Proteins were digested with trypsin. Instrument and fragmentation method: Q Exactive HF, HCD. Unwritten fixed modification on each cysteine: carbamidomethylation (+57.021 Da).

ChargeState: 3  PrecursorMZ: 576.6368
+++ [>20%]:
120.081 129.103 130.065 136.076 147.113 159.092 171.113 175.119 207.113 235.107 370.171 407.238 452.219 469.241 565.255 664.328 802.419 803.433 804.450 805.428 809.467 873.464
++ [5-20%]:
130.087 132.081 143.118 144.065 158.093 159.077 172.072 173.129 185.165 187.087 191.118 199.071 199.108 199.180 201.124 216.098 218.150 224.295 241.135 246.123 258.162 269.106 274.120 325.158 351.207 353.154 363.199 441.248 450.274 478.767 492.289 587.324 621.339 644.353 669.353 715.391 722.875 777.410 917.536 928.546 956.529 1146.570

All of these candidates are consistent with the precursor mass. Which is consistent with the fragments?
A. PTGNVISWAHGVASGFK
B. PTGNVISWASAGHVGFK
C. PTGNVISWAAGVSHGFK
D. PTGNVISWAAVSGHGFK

Candidate B, PTGNVISWASAGHVGFK.

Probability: 0.99
Peak assignments: 159.092: imm. W, 120.081: imm. F, 129.103: y1-H2O, 469.241: b5, 802.419: y8, 873.464: y9, 370.171: b4, 147.113: y1, 452.219: b5-NH3, 171.113: a2, 644.353: y6, 130.087: y1-NH3, 450.274: y4, 715.391: y7, 441.248: a5, 199.108: b2, 1146.570: y11, 351.207: y3, 353.154: int SAGH, 587.324: y5, 669.353: b7, 216.098: int SAG